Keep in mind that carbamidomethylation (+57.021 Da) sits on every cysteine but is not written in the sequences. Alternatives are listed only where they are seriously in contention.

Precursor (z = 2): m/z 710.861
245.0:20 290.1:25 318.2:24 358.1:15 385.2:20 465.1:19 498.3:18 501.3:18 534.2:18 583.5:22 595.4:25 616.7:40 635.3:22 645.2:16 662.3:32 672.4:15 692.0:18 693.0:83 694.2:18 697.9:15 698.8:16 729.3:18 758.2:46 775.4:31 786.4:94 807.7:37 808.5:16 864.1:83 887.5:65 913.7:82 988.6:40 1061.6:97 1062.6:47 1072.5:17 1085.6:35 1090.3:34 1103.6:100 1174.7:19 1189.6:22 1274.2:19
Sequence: MWDTTGLDGIALK (99%)
Mods: none | Calculated mass: 1419.7068 Da | Share of listed intensity explained: 31% | Bond coverage: 6 of 12 | Precursor neutral mass: 1419.707 Da
Ions assigned: {"y(11)": 1103.6, "y(8)": 786.4, "y(9)": 887.5, "y(10)": 988.6, "a(2)": 290.1, "b(2)": 318.2, "b(5)": 635.3, "b(4)": 534.2, "y(7)": 729.3, "y(5)": 501.3, "b(10)-18": 1072.5}

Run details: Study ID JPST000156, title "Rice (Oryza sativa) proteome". The material is from Oryza sativa. Recorded for this sample: material: undifferentiated cultured cells; extract: tryptic digest. Peptides were generated by digestion with trypsin. Source instrument: LTQ Orbitrap. Fragments were measured at unit resolution, so match them within 0.5 m/z.